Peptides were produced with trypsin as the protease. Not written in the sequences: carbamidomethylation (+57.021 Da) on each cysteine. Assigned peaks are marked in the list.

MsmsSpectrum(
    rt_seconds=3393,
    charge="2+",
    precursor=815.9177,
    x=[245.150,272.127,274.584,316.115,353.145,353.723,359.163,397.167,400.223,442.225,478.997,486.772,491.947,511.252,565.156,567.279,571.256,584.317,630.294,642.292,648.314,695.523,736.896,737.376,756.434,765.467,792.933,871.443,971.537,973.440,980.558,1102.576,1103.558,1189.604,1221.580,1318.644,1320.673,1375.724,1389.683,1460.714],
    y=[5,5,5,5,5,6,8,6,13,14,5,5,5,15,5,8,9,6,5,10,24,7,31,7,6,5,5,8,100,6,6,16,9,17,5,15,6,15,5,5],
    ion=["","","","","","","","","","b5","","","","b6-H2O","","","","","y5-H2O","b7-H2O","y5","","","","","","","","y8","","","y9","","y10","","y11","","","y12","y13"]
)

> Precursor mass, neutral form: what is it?
(m/z − 1.00728) × 2 = 1629.821 Da.

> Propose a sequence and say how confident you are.
VAAAESMPLLLECAR
Certainty: 99%